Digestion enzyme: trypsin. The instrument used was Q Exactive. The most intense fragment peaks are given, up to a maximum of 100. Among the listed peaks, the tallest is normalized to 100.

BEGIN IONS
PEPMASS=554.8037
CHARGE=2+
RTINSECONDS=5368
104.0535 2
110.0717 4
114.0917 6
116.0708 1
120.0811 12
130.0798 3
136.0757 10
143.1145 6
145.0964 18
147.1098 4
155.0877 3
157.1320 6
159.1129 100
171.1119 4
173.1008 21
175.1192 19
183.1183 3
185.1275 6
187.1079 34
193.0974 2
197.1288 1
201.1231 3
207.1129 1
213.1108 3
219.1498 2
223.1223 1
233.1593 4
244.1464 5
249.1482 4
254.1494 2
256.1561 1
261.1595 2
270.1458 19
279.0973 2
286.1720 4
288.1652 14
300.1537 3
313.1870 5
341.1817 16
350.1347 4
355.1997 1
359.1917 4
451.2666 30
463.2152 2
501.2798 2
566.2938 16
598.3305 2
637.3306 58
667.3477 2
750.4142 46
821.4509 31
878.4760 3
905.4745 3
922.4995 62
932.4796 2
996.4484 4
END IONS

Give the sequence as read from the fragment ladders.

With a charge of 2+, the precursor at m/z 554.8037 amounts to 1107.593 Da as a neutral molecule.

Series: y; read from: C-terminus; start: water plus a proton (19.018):
y1 175.1192: +156.1014 = R
y3 451.2666: +276.1474 = possibly L/I + Y
y4 566.2938: +115.0272 = D
y5 637.3306: +71.0368 = A
y6 750.4142: +113.0836 = L/I
y7 821.4509: +71.0367 = A
y8 922.4995: +101.0486 = T
Mass difference, last y ion to MH+: 186.10 = possibly S + V

b series, N-terminal end first, starting from the mass of a proton (1.007):
b2 187.1079: +186.1006 = possibly S + V
b4 359.1917: +172.0838 = possibly A + T

Sequence with mass gaps: <186.1006>TALAD<276.1474>R. L is written for L/I.

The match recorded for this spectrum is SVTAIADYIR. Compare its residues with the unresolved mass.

186.1006 = SV (calculated 186.100)
276.1474 = YI (calculated 276.147)
Peptide mass: 1107.592 Da (calculated).

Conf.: confident, 99%
Matched peaks: 136.0757 imm(Y); 157.1320 internal AI-CO; 159.1129 a2; 175.1192 y1; 185.1275 internal AI; 187.1079 b2; 201.1231 internal VT; 270.1458 b3-H2O; 279.0973 internal DY; 300.1537 internal IAD; 341.1817 b4-H2O; 350.1347 internal ADY; 359.1917 b4; 451.2666 y3; 463.2152 internal IADY; 566.2938 y4; 637.3306 y5; 750.4142 y6; 821.4509 y7; 905.4745 y8-NH3; 922.4995 y8